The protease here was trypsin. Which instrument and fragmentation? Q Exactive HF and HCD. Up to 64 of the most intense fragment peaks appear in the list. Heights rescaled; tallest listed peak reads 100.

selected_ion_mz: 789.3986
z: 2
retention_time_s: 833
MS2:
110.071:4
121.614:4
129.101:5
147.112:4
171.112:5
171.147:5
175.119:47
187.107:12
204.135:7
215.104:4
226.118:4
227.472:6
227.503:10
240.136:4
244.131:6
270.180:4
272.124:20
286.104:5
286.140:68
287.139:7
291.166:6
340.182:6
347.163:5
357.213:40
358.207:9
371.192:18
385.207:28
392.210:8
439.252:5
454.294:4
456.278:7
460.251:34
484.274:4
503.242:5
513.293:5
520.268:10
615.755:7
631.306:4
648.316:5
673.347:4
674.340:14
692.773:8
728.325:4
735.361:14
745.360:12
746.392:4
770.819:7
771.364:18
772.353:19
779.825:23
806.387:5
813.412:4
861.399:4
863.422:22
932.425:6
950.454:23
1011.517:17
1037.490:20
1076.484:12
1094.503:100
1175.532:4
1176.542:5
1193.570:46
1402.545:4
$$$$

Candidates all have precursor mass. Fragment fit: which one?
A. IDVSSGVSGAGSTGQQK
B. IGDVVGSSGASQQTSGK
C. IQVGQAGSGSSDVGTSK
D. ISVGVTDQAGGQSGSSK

Option B.

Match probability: 90%
Peak labels: y1-H2O at 129.101 | y1 at 147.112 | b2 at 171.112 | y2-NH3 at 187.107 | y2 at 204.135 | DV internal at 215.104 | GDV internal at 272.124 | b3 at 286.140 | y3 at 291.166 | a4 at 357.213 | GDVV internal at 371.192 | b4 at 385.207 | y4 at 392.210 | a5 at 456.278 | b5 at 484.274 | y5-NH3 at 503.242 | y5 at 520.268 | y6-NH3 at 631.306 | y7 at 735.361 | y8 at 806.387 | y9 at 863.422 | y10-H2O at 932.425 | y10 at 950.454 | y11 at 1037.490 | y12-H2O at 1076.484 | y12 at 1094.503 | y13-NH3 at 1176.542 | y13 at 1193.570